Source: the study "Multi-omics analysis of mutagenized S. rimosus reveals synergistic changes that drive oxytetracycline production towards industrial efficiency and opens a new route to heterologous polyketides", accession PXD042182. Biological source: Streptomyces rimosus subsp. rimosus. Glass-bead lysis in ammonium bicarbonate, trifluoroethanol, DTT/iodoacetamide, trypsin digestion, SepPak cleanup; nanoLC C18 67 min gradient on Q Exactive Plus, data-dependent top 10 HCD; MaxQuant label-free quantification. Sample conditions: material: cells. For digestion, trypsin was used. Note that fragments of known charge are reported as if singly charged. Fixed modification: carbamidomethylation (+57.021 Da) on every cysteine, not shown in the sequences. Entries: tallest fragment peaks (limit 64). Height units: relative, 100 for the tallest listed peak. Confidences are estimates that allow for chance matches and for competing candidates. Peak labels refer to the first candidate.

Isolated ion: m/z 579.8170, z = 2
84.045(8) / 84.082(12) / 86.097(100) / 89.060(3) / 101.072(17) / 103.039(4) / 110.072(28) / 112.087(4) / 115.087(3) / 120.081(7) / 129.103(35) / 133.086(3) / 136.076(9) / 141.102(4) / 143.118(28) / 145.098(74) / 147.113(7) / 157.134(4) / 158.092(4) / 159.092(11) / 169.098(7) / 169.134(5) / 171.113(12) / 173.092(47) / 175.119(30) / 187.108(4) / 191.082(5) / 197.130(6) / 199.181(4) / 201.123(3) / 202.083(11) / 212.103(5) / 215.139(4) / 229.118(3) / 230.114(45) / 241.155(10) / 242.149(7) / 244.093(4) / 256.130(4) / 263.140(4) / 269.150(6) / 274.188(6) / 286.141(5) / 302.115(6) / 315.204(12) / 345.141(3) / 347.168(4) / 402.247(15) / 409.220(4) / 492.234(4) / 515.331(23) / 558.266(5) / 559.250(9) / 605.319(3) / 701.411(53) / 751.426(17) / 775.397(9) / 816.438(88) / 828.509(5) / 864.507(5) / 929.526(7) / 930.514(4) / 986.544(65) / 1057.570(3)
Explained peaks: 175.12 [y1 +R]; 274.19 [y2 +V]; 402.25 [y3 +Q]; 515.33 [y4 +I]; 701.41 [y5 +W]; 816.44 [y6 +D]; 929.53 [y7 +I]; 986.54 [y8 +G]; 173.09 [b2 +TA]; 230.11 [b3 +G]; 158.09 [y1-NH3]; 212.10 [b3-H2O]; 145.10 [a2]; 143.12 [internal-GI-CO]; 171.11 [internal-GI]; 201.12 [internal-ID-CO]; 229.12 [internal-ID]; 242.15 [internal-IQ]; 286.14 [internal-GID]; 302.12 [internal-DW]; 84.05 [immonium Q-NH3]; 86.10 [immonium L/I]; 101.07 [immonium Q]; 112.09 [immonium R-NH3]; 159.09 [immonium W]
Likeliest peptide: TAGIDWIQVR (prob. 0.99)
Calculated monoisotopic mass: 1157.6193 Da
Mass error: +0.1 ppm
Backbone bonds with an ion: 8 of 9
Protein: Pyruvate dehydrogenase (Ubiquinone) (poxB, A0ABY3YVT6)
Precursor neutral mass: 1157.619 Da
Stretches of unproven order: T1-A2